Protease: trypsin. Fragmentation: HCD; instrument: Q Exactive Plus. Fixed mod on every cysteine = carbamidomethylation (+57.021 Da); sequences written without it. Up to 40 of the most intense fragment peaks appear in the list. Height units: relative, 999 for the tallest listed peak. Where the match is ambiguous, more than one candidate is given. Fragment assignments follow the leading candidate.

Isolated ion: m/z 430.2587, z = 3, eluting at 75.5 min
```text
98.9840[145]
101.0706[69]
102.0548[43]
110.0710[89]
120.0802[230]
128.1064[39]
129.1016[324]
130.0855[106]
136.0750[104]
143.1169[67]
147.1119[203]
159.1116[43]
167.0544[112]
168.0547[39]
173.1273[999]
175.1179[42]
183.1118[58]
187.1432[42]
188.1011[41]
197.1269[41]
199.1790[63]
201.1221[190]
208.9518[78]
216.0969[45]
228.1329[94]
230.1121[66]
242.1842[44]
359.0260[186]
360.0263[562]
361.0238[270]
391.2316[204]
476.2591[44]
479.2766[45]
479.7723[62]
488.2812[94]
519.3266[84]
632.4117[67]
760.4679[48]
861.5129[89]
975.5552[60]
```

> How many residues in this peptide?
A total of 11 residues.

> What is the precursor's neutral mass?
The m/z less the proton mass (1.00728), all multiplied by 3, is 1287.754 Da.

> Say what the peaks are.
y1 +K = 147.1119, y3 +PF = 391.2316, y4 +K = 519.3266, y5 +I = 632.4117, y6 +Q = 760.4679, y7 +T = 861.5129, y8 +N = 975.5552, y8(2+) = 488.2812, b2 +SL = 201.1221, y1-18 = 129.1016, y1-17 = 130.0855, y8-18(2+) = 479.2766, y8-17(2+) = 479.7723, b2-18 = 183.1118, a2 = 173.1273, internal NT-28 = 188.1011, internal NT = 216.0969, internal IN = 228.1329, internal TQ = 230.1121, internal IK = 242.1842, imm. Q = 101.0706, imm. F = 120.0802

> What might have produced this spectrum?
1. SLINTQIKPFK | 99%

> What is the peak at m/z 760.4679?
m/z 760.4679 is assigned as y6, that is, the last 6 residues (QIKPFK), charge 1+.